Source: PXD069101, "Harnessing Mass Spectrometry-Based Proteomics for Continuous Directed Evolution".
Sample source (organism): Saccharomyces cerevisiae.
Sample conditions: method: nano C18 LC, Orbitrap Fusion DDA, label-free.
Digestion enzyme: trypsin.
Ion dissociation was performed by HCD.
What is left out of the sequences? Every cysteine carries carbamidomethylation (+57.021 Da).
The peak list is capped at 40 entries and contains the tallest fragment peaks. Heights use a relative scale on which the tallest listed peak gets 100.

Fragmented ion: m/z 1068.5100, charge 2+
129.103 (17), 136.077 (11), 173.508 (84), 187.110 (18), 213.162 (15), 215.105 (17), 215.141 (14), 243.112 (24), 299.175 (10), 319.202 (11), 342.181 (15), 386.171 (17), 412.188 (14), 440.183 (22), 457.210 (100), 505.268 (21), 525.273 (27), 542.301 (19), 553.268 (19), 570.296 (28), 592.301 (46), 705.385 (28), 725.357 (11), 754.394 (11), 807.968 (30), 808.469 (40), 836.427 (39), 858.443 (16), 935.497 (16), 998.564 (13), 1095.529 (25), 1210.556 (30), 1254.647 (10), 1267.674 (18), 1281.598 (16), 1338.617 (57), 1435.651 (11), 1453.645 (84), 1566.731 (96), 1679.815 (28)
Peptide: DVGNAILDGADCVMLSGETAK, 0.99
Molecular formula: C87H146N24O34S2
Mass error: +8.4 ppm
Protein match: Pyruvate kinase 1 (CDC19, P00549)
Taxon: Saccharomyces cerevisiae
Measured neutral mass: 2135.005 Da
Assignments:
319.20	y3
505.27	y5
592.30	y6
705.39	y7
836.43	y8
935.50	y9
1095.53	y10
1210.56	y11
1281.60	y12
1338.62	y13
1453.65	y14
1566.73	y15
1679.82	y16
215.11	b2
386.17	b4
457.21	b5
570.30	b6
129.10	y1-H2O
440.18	b5-NH3
553.27	b6-NH3
187.11	a2
542.30	a6
243.11	internal-GNA
299.18	internal-NAI
342.18	internal-VGNA